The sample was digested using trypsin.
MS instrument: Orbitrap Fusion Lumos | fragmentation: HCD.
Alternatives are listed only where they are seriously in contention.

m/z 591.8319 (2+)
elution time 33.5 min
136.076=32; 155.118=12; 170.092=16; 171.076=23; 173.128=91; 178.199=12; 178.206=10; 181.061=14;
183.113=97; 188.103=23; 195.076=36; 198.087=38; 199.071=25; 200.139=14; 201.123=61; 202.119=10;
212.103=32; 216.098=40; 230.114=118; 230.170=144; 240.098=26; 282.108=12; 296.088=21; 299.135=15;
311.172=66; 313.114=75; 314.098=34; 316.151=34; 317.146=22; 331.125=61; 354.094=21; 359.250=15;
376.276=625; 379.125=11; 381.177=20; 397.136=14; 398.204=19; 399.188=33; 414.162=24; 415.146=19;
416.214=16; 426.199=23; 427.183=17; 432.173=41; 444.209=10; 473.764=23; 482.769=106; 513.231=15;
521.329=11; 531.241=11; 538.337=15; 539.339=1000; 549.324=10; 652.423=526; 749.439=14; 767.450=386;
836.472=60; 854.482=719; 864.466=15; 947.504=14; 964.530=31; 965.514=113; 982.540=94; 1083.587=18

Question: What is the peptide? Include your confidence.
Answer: VTQSDLYK[TMT6plex]
Match confidence: 99%

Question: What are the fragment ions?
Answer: 136.076 -> imm. Y | 173.128 -> a2 | 183.113 -> b2-H2O | 188.103 -> internal-QS-CO | 198.087 -> internal-QS-H2O | 201.123 -> b2 | 202.119 -> internal-TQ-CO | 212.103 -> internal-TQ-H2O | 216.098 -> internal-QS | 230.114 -> internal-TQ | 230.170 -> whole tag | 299.135 -> internal-TQS-H2O | 311.172 -> b3-H2O | 313.114 -> internal-QSD-H2O | 316.151 -> internal-SDL | 317.146 -> internal-TQS | 331.125 -> internal-QSD | 359.250 -> y1-NH3 | 376.276 -> y1 | 398.204 -> b4-H2O | 399.188 -> b4-NH3 | 416.214 -> b4 | 432.173 -> internal-TQSD | 444.209 -> internal-QSDL | 482.769 -> y6-H2O(2+) | 513.231 -> b5-H2O | 521.329 -> y2-H2O | 531.241 -> b5 | 539.339 -> y2 | 652.423 -> y3 | 749.439 -> y4-H2O | 767.450 -> y4 | 836.472 -> y5-H2O | 854.482 -> y5 | 964.530 -> y6-H2O | 965.514 -> y6-NH3 | 982.540 -> y6 | 1083.587 -> y7

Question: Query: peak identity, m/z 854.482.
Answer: Ion: y5. m/z: 854.482. Corresponds to the last 5 residues (SDLYK), charge 1+.